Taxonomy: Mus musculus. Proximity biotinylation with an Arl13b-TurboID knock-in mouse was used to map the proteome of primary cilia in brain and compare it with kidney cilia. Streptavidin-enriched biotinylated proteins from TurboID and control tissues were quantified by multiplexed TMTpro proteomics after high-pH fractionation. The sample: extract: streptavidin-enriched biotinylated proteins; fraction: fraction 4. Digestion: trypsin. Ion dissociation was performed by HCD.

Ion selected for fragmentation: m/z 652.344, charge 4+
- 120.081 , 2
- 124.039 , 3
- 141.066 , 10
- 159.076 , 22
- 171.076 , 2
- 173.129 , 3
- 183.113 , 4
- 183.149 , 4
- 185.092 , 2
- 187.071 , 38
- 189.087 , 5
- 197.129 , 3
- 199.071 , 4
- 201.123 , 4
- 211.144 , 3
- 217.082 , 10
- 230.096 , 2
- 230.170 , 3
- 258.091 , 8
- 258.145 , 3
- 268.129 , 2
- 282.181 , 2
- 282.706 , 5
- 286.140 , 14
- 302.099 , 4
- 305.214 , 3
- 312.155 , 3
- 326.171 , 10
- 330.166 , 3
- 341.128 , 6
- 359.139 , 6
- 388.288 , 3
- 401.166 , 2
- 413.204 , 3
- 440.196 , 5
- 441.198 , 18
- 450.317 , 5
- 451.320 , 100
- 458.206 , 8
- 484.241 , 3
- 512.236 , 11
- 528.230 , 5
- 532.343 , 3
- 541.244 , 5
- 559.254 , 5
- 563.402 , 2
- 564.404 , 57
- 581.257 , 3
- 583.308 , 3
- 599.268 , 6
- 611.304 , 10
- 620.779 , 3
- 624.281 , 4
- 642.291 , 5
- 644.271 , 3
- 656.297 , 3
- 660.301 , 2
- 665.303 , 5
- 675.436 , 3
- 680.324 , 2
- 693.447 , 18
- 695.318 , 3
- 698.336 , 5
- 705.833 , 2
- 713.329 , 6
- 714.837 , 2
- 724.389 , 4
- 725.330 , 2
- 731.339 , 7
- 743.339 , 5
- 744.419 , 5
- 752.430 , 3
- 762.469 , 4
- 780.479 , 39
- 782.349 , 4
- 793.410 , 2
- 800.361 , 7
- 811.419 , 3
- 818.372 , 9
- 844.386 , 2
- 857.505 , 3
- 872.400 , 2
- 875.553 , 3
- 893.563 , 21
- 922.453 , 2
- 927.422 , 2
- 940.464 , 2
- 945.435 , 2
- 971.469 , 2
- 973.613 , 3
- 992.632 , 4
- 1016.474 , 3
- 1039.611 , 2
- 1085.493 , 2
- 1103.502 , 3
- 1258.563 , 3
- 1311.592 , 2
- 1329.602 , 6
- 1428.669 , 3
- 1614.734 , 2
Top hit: GEVPC[Carbamidomethyl]TVTTASPLDDAVLSELK[TMTpro] (confident)
Calculated mass: 2605.3481 Da
Explained intensity: 75%
Protein match: ATP synthase peripheral stalk subunit OSCP, mitochondrial (Atp5po, Q9DB20)
Protein positions: 137-158
Protein's organism: Mus musculus
Neutral mass: 2605.347 Da
Fragment annotation: [(451.32, "y1"), (564.40, "y2"), (282.71, "y2(2+)"), (693.45, "y3"), (780.48, "y4"), (893.56, "y5"), (992.63, "y6"), (532.34, "y7(2+)"), (752.43, "y11(2+)"), (187.07, "b2"), (286.14, "b3"), (644.27, "b6"), (743.34, "b7"), (844.39, "b8"), (945.44, "b9"), (1016.47, "b10"), (1103.50, "b11"), (1428.67, "b14"), (1614.73, "b16"), (675.44, "y3-H2O"), (762.47, "y4-H2O"), (875.55, "y5-H2O"), (268.13, "b3-H2O"), (725.33, "b7-H2O"), (927.42, "b9-H2O"), (1085.49, "b11-H2O"), (159.08, "a2"), (258.15, "a3"), (173.13, "internal TV-CO"), (183.11, "internal TV-H2O"), (183.15, "internal PL-CO"), (185.09, "internal SP"), (189.09, "internal SE-CO"), (197.13, "internal VP"), (199.07, "internal SE-H2O"), (201.12, "internal TV"), (211.14, "internal PL"), (217.08, "internal SE"), (230.10, "internal PC[Carbamidomethyl]-CO"), (258.09, "internal PC[Carbamidomethyl]"), (302.10, "internal DDA"), (312.16, "internal LSE-H2O"), (326.17, "internal EVP"), (330.17, "internal LSE"), (341.13, "internal PC[Carbamidomethyl]T-H2O"), (359.14, "internal PC[Carbamidomethyl]T"), (401.17, "internal DDAV"), (413.20, "internal SPLD"), (441.20, "internal PLDD"), (458.21, "internal VPC[Carbamidomethyl]T"), (512.24, "internal PLDDA"), (559.25, "internal PC[Carbamidomethyl]TVT"), (611.30, "internal PLDDAV"), (660.30, "internal PC[Carbamidomethyl]TVTT"), (305.21, "cleaved tag")]